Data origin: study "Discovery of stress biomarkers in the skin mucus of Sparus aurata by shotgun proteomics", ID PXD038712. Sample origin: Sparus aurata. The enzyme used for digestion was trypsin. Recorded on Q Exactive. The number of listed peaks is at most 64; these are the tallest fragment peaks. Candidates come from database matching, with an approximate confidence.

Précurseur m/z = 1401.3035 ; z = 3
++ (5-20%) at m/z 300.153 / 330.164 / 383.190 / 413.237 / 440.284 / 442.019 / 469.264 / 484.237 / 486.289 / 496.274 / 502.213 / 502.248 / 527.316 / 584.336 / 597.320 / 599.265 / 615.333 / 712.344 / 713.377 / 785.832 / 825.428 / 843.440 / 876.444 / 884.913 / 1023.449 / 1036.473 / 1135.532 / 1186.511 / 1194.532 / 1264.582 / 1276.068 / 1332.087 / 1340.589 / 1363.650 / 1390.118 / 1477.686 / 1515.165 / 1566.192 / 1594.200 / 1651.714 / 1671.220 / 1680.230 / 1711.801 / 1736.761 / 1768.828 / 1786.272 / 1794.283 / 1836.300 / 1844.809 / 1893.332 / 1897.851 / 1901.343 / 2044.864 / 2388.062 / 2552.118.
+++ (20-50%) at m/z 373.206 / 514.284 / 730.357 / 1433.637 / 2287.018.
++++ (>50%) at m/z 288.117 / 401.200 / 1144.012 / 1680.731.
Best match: TDALITDLGDGTYSVEYTPYEEGPHNVEVC(cam)YEGSPVPK [high, 99%]
Chemical formula: C185H273N43O67S
Monoisotopic mass: 4200.8998 Da
Precursor error: -2.6 ppm
Backbone bonds with an ion: 28 of 37
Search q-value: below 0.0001
Taxon: Sparus aurata
Stretches of unproven order: T1-A3, G11-T12, P19-E21, P24-H25, P35-K38
Interpreted peaks:
ion	m/z
b_3	288.117
int(DAL)	300.153
int(ITD)	330.164
a_4	373.206
b_4-H2O	383.190
b_4	401.200
int(DALI)	413.237
y_4	440.284
a_5	486.289
b_5-H2O	496.274
b_5	514.284
y_5	527.316
y_6	584.336
b_6-H2O	597.320
b_6	615.333
b_7-H2O	712.344
y_7	713.377
b_7	730.357
b_8-H2O	825.428
b_8	843.440
y_8	876.444
y_16^2+	884.913
y_9	1036.473
y_10	1135.532
y_20^2+	1144.012
y_21^2+	1194.532
y_11	1264.582
y_22^2+	1276.068
y_23^2+	1340.589
y_12	1363.650
y_24^2+	1390.118
y_25^2+	1433.637
y_13	1477.686
y_26^2+	1515.165
y_28^2+	1594.200
y_29^2+	1651.714
y_30-H2O^2+	1671.220
y_30^2+	1680.230
y_30^2+ M+1	1680.731
y_15	1711.801
y_31^2+	1736.761
y_16	1768.828
y_32^2+	1794.283
y_33-NH3^2+	1836.300
y_33^2+	1844.809
y_17	1897.851
y_34^2+	1901.343
y_20	2287.018
y_21	2388.062